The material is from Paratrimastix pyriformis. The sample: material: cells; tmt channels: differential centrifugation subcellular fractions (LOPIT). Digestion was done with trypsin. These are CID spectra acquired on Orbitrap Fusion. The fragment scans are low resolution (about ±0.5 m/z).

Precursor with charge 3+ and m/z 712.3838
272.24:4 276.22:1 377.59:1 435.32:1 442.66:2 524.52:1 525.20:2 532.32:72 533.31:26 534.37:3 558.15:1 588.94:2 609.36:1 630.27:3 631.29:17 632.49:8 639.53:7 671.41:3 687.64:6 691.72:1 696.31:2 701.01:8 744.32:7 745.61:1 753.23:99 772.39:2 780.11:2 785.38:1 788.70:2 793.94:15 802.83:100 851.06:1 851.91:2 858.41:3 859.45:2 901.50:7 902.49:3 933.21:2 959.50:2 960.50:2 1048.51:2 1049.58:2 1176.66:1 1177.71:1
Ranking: {"[TMT6plex]-NVDITEFQTNLVPYPR": 0.99}
Formula: C94[13C]4H152N23[15N]O29
Calculated mass: 2134.1262 Da
Intensity explained: 81%
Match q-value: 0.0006
Taxon: Paratrimastix pyriformis
Termini: one end was not made by the enzyme
Stretches of unproven order: N1-I4, T5-E6, F7-Q8, P13-Y14, P15-R16
Peak labels:
272.24 → y(2)
532.32 → y(4)
533.31 → y(4) iso1
630.27 → b(9)-H2O 2+
631.29 → y(5)
639.53 → b(9) 2+
671.41 → b(4)
696.31 → b(10) 2+
753.23 → b(11) 2+
802.83 → b(12) 2+
858.41 → y(7)
859.45 → y(7) iso1
901.50 → b(6)
902.49 → b(6) iso1
959.50 → y(8)